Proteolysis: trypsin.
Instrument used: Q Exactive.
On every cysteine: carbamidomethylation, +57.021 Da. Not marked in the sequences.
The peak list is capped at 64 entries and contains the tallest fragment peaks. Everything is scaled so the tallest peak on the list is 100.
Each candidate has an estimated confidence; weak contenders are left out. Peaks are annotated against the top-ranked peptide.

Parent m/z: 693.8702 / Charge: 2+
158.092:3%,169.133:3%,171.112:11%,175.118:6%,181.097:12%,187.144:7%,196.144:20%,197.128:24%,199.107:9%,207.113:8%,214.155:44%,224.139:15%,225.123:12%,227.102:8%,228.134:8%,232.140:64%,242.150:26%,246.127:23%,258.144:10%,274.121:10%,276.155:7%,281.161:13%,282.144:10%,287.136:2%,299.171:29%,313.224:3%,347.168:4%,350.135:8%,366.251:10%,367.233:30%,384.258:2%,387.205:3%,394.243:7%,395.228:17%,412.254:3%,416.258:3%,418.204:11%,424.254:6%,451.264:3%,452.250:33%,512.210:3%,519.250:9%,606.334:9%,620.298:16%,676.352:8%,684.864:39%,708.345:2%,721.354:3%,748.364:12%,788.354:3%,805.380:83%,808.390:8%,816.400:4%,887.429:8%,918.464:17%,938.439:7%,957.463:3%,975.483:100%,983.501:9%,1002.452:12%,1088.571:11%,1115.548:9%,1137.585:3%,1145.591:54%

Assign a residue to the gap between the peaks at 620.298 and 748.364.
A gap of 128.066 fits glutamine (Q), residue mass 128.059.

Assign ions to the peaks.
175.118: y1; 232.140: y2; 347.168: y3; 418.204: y4; 519.250: y5; 620.298: y6; 748.364: y7; 805.380: y8; 918.464: y9; 975.483: y10; 1088.571: y11; 1145.591: y12; 242.150: b2; 299.171: b3; 412.254: b4; 158.092: y1-NH3; 788.354: y8-NH3; 224.139: b2-H2O; 225.123: b2-NH3; 281.161: b3-H2O; 282.144: b3-NH3; 394.243: b4-H2O; 395.228: b4-NH3; 451.264: b5-H2O; 452.250: b5-NH3; 1137.585: b12-H2O; 214.155: a2; 384.258: a4; 684.864: p-H2O(2+); 171.112: int. LG; 228.134: int. GIG; 287.136: int. GQT

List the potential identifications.
QLGIGLGQTTADGR (99%)
Probable second peptide in the scan: CLLDANGNDLAGR (2+), giving 274.121: b2; 387.205: b3; 416.258: y4; 816.400: y8; 887.429: y9; 1115.548: y11